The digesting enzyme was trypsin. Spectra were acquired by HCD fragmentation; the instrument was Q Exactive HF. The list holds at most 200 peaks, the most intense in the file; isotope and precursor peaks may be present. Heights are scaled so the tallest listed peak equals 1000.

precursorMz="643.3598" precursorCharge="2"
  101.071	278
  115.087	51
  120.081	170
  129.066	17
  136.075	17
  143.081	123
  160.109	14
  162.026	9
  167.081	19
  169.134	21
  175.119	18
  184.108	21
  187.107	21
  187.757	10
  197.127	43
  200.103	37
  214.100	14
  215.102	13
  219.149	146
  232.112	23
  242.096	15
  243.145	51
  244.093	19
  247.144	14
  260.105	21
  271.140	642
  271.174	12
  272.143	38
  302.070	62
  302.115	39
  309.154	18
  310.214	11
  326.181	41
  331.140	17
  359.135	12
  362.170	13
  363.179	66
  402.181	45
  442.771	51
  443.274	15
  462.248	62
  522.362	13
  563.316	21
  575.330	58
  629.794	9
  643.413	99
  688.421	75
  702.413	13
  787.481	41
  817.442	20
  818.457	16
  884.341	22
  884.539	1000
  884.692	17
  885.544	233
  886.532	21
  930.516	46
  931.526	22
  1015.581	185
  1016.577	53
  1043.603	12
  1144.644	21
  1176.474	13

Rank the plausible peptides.
AAQMPVLLVGMR
Confidence: 99%

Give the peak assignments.
884.539 y8+; 271.140 b3+; 101.071 imm. Q; 885.544 y8+ isotope; 1015.581 y9+; 143.081 b2+; 688.421 y6+; 363.179 y3+; 462.248 y4+; 575.330 y5+; 1016.577 y9+ isotope; 442.771 y8++; 115.087 a2+; 243.145 a3+; 402.181 b4+; 197.127 int. PV; 787.481 y7+; 272.143 b3+ isotope; 200.103 int. AQ; 232.112 int. QM-CO; 169.134 int. PV-CO; 260.105 int. QM; 175.119 y1+; 443.274 y8++ isotope; 522.362 int. PVLLV; 310.214 int. PVL

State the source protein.
Acetolactate synthase large subunit (BSQ49_01410, A0A3Q8CL59, Liquorilactobacillus hordei), residues 206 to 217.

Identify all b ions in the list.
b2, b3 and b4.